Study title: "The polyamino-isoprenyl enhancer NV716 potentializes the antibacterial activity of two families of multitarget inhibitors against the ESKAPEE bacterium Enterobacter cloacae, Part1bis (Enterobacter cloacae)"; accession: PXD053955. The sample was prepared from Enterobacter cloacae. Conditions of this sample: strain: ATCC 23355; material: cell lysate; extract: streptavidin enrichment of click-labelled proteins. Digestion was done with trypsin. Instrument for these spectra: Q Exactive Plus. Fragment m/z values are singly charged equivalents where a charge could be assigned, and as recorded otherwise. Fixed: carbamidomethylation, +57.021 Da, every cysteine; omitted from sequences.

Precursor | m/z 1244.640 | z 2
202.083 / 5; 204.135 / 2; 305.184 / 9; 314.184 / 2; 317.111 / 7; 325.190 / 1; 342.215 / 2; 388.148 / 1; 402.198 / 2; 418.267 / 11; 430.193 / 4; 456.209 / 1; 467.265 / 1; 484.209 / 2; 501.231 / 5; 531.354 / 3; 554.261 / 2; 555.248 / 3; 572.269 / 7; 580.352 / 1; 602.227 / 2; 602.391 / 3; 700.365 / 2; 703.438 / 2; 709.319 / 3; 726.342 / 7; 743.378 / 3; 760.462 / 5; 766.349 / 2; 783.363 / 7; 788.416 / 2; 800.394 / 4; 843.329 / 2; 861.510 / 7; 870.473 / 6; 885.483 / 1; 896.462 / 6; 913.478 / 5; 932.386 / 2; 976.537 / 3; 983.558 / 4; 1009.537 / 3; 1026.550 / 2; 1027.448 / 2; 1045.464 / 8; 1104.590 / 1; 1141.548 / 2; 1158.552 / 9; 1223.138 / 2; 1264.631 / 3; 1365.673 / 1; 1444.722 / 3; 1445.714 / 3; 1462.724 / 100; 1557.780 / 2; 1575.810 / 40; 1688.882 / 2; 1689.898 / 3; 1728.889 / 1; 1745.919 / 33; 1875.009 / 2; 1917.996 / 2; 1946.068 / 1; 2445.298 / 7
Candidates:
1) NSDIAAK(carb)GILPTCQDTGTAIITGK - 0.90
PTMs: carbamylation on K7
Calculated mass: 2487.2639 Da
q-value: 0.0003
Neutral mass: 2487.265 Da
Order not shown by the fragments: N1-S2, G23-K24
Fragment ions:
y2 +GK	204.135
y3 +T	305.184
y4 +I	418.267
y5 +I	531.354
y6 +A	602.391
y7 +T	703.438
y8 +G	760.462
y9 +T	861.510
y10 +D	976.537
y11 +Q	1104.590
y12 +C	1264.631
y13 +T	1365.673
y14 +P	1462.724
y15 +L	1575.810
y15++	788.416
y16 +I	1688.882
y17 +G	1745.919
b2 +NS	202.083
b3 +D	317.111
b4 +I	430.193
b5 +A	501.231
b6 +A	572.269
b7 +K(carb)	743.378
b8 +G	800.394
b9 +I	913.478
b10 +L	1026.550
y14-H2O	1444.722
y14-NH3	1445.714
y17-NH3	1728.889
b5-NH3	484.209
b6-H2O	554.261
b6-NH3	555.248
b7-NH3	726.342
b8-NH3	783.363
b9-NH3	896.462
b10-NH3	1009.537
a4	402.198
a9	885.483
internal AAK(carb)	314.184
internal K(carb)GI	342.215
internal PTCQD	602.227
y16 iso1	1689.898